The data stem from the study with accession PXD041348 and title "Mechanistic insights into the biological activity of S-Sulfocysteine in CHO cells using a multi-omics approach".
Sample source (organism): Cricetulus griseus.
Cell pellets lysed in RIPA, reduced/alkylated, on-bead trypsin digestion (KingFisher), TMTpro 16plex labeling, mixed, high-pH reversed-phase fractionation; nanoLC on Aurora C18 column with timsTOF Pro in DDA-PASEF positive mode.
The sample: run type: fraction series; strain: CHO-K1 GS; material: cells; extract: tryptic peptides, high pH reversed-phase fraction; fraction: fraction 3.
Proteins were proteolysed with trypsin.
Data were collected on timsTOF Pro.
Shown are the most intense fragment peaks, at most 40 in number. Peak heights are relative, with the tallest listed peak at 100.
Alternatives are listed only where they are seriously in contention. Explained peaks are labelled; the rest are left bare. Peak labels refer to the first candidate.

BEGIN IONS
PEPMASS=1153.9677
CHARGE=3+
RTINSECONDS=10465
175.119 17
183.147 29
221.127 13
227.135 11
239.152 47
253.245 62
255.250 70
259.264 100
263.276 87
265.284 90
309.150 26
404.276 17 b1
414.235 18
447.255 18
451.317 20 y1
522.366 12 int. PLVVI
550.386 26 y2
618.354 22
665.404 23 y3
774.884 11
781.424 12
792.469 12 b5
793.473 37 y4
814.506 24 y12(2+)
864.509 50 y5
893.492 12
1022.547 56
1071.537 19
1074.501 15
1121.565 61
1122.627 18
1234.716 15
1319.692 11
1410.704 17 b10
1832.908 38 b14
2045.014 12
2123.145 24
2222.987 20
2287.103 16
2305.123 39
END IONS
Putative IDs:
1. [+304.2071]-VTLSSLDTC[+57.0215]ESSFTPLVVIELAQDVK[+304.2071] (confidence 0.90)
PTMs: a TMTpro tag on the N-terminus, carbamidomethylation on C9 and a TMTpro tag on K26; Formula: C141[13C]14H257N31[15N]4O50S; Bond coverage: 9 of 25; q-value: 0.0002; Neutral mass: 3458.881 Da